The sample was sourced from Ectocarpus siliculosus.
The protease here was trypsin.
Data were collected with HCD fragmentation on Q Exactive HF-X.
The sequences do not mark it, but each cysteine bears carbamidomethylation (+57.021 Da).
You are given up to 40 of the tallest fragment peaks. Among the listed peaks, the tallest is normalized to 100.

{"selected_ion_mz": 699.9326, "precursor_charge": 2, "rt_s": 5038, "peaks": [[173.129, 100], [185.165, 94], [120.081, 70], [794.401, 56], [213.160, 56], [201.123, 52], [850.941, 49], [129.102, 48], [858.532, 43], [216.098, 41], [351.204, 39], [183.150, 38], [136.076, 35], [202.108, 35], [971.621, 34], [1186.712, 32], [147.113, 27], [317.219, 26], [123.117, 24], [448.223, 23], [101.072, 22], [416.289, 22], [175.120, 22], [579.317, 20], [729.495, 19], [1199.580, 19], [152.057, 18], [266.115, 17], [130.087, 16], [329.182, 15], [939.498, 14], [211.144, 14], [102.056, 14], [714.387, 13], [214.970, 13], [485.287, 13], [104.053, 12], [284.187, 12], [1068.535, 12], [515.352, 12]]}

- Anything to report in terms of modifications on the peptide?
  No, none to report.

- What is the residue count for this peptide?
  Its length is 13 residues.

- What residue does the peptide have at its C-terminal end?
  Lysine, i.e. K.

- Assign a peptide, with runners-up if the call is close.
  VLSQLETLVVGLK
Match probability: 0.99

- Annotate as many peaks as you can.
  185.165: a2; 213.160: b2; 129.102: y1-H2O; 858.532: y8; 971.621: y9; 1186.712: y11; 147.113: y1; 317.219: y3; 101.072: Q immonium; 416.289: y4; 729.495: y7; 130.087: y1-NH3; 329.182: LSQ internal; 102.056: E immonium; 515.352: y5
Further peaks fit a co-eluting peptide: TVMENFVAFVDK (2+, m/z 700.35): 201.123: b2; 579.317: y5; 939.498: y8; 1068.535: y9; 1199.580: y10